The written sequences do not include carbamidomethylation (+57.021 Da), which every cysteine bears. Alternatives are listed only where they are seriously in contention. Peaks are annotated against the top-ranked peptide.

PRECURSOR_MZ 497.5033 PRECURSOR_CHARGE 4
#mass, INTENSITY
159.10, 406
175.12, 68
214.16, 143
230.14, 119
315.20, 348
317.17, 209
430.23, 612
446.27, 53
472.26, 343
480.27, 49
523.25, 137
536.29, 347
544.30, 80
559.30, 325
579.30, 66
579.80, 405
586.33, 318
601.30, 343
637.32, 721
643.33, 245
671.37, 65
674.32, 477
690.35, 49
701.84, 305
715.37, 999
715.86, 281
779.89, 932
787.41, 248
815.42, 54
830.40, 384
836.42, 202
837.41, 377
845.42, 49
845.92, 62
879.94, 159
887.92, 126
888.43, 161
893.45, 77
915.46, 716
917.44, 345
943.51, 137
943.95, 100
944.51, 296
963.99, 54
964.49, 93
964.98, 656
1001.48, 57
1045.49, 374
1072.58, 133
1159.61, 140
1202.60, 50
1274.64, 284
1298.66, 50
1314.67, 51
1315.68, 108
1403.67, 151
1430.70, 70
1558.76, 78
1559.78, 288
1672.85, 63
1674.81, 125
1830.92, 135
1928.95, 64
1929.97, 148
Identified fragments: 175.12 y(1) | 446.27 y(4) | 159.10 z(1) | 230.14 z(2) | 317.17 z(3) | 559.30 z(5) | 674.32 z(6) | 787.41 z(7) | 943.51 z(8) | 472.26 z(8)(2+) | 536.29 z(9)(2+) | 579.80 z(10)(2+) | 637.32 z(11)(2+) | 701.84 z(12)(2+) | 837.41 z(14)(2+) | 887.92 z(15)(2+) | 214.16 c(2) | 315.20 c(3) | 430.23 c(4) | 586.33 c(5) | 715.37 c(6) | 830.40 c(7) | 917.44 c(8) | 1045.49 c(9) | 523.25 c(9)(2+) | 601.30 c(10)(2+) | 1314.67 c(11) | 1558.76 c(13) | 779.89 c(13)(2+) | 836.42 c(14)(2+) | 879.94 c(15)(2+) | 915.46 c(16)(2+) | 1072.58 z(9)+H | 1159.61 z(10)+H | 1274.64 z(11)+H | 1559.78 z(13)+H | 1674.81 z(14)+H | 888.43 z(15)(2+) isotope
Best candidate: VPTDREDSQRIDELSAR - firm
Mods: none | Formula: C80H135N27O32 | Theoretical neutral mass: 1985.9766 Da | Precursor error: +3.7 ppm | Bond coverage: 15 of 16 | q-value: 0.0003 | Protein match: Semaphorin-4D (Sema4d, O09126)

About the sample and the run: The sample was taken from Mus musculus. Recorded for this sample: run type: fraction series; strain: C57BL/6; material: cerebellum; extract: synaptosome fraction; treatment: DSSO cross-linking; fraction: SCX fraction 19. Peptides were generated by digestion with trypsin. MS2 spectra: ETD, acquired on LTQ Orbitrap Elite.